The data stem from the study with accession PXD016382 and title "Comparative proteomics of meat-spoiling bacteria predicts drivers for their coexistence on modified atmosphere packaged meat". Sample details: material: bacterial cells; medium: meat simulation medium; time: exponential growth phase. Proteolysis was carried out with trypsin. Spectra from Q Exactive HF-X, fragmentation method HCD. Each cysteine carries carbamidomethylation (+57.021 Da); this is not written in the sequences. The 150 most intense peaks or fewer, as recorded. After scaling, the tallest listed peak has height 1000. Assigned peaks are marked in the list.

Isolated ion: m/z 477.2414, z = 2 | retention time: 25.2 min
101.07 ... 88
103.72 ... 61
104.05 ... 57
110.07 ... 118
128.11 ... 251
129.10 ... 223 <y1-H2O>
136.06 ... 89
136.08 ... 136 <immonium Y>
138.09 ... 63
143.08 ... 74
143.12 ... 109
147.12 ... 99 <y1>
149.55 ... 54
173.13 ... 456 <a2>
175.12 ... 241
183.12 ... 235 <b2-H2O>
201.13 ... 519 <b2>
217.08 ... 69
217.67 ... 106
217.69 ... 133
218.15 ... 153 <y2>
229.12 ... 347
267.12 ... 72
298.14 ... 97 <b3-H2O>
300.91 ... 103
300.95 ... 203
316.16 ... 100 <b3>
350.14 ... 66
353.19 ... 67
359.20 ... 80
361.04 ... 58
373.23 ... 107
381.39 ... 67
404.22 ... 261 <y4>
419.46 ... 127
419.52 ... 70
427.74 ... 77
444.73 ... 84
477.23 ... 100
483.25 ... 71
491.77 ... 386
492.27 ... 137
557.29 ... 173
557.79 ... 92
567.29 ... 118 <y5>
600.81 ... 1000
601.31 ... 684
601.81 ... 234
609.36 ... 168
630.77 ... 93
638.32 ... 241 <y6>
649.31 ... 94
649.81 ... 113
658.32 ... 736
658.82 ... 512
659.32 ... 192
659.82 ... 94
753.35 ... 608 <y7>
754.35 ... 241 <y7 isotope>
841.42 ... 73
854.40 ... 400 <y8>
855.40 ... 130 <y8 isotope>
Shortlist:
* VTDAYGEAK: 99%
Chemical formula: C41H64N10O16
Explained intensity: 33%
Observed mass: 952.468 Da
Order taken from the database: G6-E7